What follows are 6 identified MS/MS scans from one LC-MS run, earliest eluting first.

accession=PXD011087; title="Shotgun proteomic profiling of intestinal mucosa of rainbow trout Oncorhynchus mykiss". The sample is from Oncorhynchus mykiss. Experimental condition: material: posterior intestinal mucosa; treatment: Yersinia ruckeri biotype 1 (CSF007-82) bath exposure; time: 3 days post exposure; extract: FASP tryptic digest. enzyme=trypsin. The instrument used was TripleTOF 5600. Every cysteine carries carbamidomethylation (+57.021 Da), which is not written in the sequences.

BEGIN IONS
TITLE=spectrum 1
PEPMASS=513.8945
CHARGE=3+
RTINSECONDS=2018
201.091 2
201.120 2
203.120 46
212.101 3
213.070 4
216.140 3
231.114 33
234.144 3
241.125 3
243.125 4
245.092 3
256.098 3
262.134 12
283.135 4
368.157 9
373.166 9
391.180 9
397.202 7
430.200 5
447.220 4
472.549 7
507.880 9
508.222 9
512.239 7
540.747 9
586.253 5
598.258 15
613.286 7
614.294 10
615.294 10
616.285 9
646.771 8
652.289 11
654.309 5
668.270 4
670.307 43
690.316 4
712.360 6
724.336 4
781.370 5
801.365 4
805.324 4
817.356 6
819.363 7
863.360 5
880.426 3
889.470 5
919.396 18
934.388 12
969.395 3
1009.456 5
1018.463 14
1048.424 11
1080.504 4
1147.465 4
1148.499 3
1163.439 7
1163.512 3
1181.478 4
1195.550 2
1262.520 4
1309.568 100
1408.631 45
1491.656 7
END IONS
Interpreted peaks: 1309.568 (y(11)) | 203.120 (a(2)) | 1408.631 (y(12)) | 231.114 (b(2)) | 598.258 (y(10)++) | 391.180 (y(3)) | 508.222 (parent-NH3+++) | 540.747 (y(9)++) | 373.166 (y(3)-H2O) | 646.771 (y(11)-NH3++) | 1009.456 (y(8)) | 1080.504 (y(9)) | 245.092 (y(4)-NH3++) | 880.426 (y(7))
Proposed peptides:
- MVNDAERFADEDK: 99%
Explained intensity: 47%
Cleavages seen: 7 of 12
Precursor neutral mass: 1538.662 Da

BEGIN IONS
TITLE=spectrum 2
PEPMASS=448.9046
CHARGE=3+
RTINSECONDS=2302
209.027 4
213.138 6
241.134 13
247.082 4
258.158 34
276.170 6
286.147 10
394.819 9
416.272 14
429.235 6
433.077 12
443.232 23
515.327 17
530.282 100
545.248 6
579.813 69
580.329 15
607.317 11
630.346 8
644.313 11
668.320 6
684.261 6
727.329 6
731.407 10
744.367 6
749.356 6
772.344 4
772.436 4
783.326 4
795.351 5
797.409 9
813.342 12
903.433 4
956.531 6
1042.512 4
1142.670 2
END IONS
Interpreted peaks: 530.282 (y(9)++) | 579.813 (y(10)++) | 258.158 (a(2)) | 443.232 (parent-NH3+++) | 515.327 (y(4)) | 813.342 (b(7)-NH3) | 731.407 (y(6)) | 630.346 (y(5)) | 1042.512 (y(9)-NH3)
Proposed peptides:
- WVGDRTDVQIR: 99%
Explained intensity: 59%
Cleavages seen: 5 of 10
Precursor neutral mass: 1343.692 Da

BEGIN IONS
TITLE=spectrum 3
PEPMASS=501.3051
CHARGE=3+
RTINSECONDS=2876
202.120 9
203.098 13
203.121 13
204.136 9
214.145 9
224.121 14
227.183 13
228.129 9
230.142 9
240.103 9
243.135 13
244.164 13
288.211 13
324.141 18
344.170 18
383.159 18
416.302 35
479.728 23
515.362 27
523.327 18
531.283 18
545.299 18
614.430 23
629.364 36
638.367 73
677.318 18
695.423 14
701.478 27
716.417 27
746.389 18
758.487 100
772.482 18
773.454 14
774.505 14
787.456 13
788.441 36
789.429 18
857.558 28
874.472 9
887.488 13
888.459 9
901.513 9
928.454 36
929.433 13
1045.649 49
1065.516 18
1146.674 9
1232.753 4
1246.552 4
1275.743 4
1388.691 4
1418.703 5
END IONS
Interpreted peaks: 758.487 (y(7)) | 638.367 (y(12)++) | 1045.649 (y(10)) | 629.364 (y(12)-H2O++) | 416.302 (y(3)) | 857.558 (y(8)) | 515.362 (y(4)) | 701.478 (y(6)) | 614.430 (y(5)) | 523.327 (y(10)++) | 243.135 (int IE) | 888.459 (b(9)) | 1146.674 (y(11)) | 1275.743 (y(12))
Proposed peptides:
- LIETSTVGSVVLKR: 99%
Explained intensity: 45%
Cleavages seen: 9 of 13
Precursor neutral mass: 1500.893 Da

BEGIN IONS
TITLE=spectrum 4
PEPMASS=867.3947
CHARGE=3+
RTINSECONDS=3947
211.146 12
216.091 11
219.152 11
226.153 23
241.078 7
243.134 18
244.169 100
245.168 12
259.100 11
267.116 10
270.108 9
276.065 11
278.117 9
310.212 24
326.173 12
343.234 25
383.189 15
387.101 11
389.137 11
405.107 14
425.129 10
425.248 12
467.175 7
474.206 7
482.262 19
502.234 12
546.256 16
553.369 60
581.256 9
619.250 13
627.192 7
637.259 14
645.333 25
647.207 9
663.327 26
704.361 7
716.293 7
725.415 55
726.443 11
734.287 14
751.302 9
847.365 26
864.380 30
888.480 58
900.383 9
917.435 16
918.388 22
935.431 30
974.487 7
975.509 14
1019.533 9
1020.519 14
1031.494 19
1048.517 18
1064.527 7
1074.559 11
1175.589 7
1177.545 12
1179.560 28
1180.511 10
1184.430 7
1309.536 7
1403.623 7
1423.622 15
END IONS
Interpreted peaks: 244.169 (y(2)) | 553.369 (y(5)) | 888.480 (y(8)) | 725.415 (y(7)) | 864.380 (b(9)) | 935.431 (b(10)) | 1179.560 (y(10)) | 847.365 (b(9)-NH3) | 343.234 (y(3)) | 310.212 (int PIV) | 226.153 (y(2)-H2O) | 918.388 (b(10)-NH3) | 1031.494 (b(11)-NH3) | 243.134 (int LE) | 1048.517 (b(11)) | 1423.622 (y(12)) | 405.107 (int EDC) | 637.259 (b(7)) | 734.287 (b(8)-NH3) | 619.250 (b(7)-H2O) | 326.173 (int DPI) | 211.146 (int PI) | 1177.545 (b(12)) | 276.065 (int DC) | 259.100 (b(4)) | 751.302 (b(8)) | 1019.533 (y(9)) | 270.108 (int GDP) | 1403.623 (b(14)-H2O)
Proposed peptides:
- GGSGSQYNLALEEDCMYGDPIVPK: 99%
Explained intensity: 64%
Cleavages seen: 14 of 23
Precursor neutral mass: 2599.162 Da

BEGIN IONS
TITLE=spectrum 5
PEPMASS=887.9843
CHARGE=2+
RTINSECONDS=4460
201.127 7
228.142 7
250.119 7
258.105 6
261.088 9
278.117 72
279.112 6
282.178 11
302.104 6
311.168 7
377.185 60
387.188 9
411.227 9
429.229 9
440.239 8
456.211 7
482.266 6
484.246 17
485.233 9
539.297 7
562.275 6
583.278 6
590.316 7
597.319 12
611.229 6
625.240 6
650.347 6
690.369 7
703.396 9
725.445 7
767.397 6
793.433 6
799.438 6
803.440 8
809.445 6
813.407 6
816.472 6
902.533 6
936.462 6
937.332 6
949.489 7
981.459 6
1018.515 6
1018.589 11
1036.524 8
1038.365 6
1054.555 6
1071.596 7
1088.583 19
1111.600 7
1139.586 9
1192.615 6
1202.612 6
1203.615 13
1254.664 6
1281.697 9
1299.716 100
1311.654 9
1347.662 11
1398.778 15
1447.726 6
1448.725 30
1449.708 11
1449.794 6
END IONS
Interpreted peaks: 1299.716 (y(12)) | 278.117 (b(2)) | 377.185 (b(3)) | 1398.778 (y(13)) | 387.188 (int ALSD) | 261.088 (b(2)-NH3) | 703.396 (y(6)) | 1281.697 (y(12)-H2O) | 250.119 (a(2)) | 590.316 (y(5)) | 816.472 (y(7)) | 1054.555 (b(10)-H2O)
Proposed peptides:
- YNVVPALSDILQESVK: 90%
Explained intensity: 42%
Cleavages seen: 6 of 15
Precursor neutral mass: 1773.954 Da

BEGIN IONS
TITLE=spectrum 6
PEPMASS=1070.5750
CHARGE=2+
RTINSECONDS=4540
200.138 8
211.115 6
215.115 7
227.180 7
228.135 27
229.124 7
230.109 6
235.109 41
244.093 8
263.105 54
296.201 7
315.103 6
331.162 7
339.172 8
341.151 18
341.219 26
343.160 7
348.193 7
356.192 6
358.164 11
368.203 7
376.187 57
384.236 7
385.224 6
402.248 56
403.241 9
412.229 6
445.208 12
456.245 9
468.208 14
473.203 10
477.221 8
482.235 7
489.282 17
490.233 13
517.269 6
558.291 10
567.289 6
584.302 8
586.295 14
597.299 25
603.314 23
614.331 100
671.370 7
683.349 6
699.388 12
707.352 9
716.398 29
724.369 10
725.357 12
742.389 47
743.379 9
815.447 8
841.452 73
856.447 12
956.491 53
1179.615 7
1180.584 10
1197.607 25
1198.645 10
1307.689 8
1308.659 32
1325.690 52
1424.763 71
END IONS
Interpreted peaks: 614.331 (y(5)) | 841.452 (y(7)) | 1424.763 (y(12)) | 376.187 (b(3)) | 402.248 (y(3)) | 263.105 (b(2)) | 956.491 (y(8)) | 1325.690 (y(11)) | 742.389 (y(6)) | 235.109 (a(2)) | 1308.659 (y(11)-NH3) | 716.398 (b(6)) | 228.135 (int LN) | 341.219 (int ILN) | 1197.607 (y(10)) | 597.299 (y(5)-NH3) | 603.314 (b(5)) | 489.282 (b(4)) | 586.295 (b(5)-NH3) | 699.388 (b(6)-NH3) | 725.357 (y(6)-NH3) | 1180.584 (y(10)-NH3) | 724.369 (y(6)-H2O) | 456.245 (int QLDV) | 1307.689 (y(11)-H2O) | 244.093 (int DQ) | 348.193 (a(3)) | 343.160 (int DVQ) | 384.236 (y(3)-H2O) | 1179.615 (y(10)-H2O) | 356.192 (int VQQ) | 385.224 (y(3)-NH3) | 517.269 (y(4))
Proposed peptides:
- DFILNIVQQLDVQPDQVR: 99%
Explained intensity: 78%
Cleavages seen: 13 of 17
Precursor neutral mass: 2139.135 Da